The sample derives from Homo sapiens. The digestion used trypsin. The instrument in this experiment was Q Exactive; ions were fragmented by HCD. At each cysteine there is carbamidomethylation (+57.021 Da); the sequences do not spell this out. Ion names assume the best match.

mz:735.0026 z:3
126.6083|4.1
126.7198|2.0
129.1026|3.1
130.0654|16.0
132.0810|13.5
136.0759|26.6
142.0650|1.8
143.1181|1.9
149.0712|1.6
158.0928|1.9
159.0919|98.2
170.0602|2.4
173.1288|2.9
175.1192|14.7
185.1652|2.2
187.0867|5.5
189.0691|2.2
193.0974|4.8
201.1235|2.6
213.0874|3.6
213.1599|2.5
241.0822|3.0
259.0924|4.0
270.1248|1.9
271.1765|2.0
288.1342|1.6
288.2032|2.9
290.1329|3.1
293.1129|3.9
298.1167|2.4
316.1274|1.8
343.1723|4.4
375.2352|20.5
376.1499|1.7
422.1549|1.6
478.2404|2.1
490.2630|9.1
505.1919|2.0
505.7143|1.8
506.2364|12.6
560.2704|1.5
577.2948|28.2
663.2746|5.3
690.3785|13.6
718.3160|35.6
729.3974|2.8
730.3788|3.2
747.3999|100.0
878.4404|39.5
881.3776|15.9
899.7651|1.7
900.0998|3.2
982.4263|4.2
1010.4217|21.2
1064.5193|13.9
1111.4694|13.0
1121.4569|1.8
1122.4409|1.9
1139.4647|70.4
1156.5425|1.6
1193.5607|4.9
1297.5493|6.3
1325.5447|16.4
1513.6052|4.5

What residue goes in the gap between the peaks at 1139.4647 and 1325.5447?
The two peaks differ by 186.0800; this matches tryptophan (W), residue mass 186.0793.

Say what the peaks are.
136.0759 immonium Y; 158.0928 y1-NH3+; 159.0919 immonium W; 173.1288 int. LS-CO; 175.1192 y1+; 189.0691 int. MG; 201.1235 int. LS; 213.0874 int. PD; 259.0924 int. Q[Deamidated]Q[Deamidated]; 271.1765 y2-NH3+; 288.1342 int. Q[Deamidated]W-CO; 288.2032 y2+; 293.1129 int. EY; 316.1274 int. Q[Deamidated]W; 343.1723 b3+; 375.2352 y3+; 376.1499 int. YPD; 422.1549 int. YQ[Deamidated]Q[Deamidated]; 478.2404 a4+; 490.2630 y4+; 505.1919 int. EYPD; 505.7143 b8++; 506.2364 b4+; 560.2704 y5-NH3+; 577.2948 y5+; 663.2746 b10++; 690.3785 y6+; 718.3160 b6+; 730.3788 y7-NH3+; 747.3999 y7+; 878.4404 y8+; 881.3776 b7+; 982.4263 a8+; 1010.4217 b8+; 1064.5193 y9+; 1111.4694 a9+; 1121.4569 b9-H2O+; 1122.4409 b9-NH3+; 1139.4647 b9+; 1193.5607 y10+; 1297.5493 a10+; 1325.5447 b10+; 1513.6052 b12+

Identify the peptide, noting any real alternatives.
RGEYPDYQ[Deamidated]Q[Deamidated]WMGLSDSIR (confidence 0.99)

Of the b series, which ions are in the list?
b3, b4, b6, b7, b8, b9, b10 and b12.

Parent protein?
Gamma-crystallin B (CRYGB, P07316), residues 60 to 77 (other genes whose proteins hold it: 1).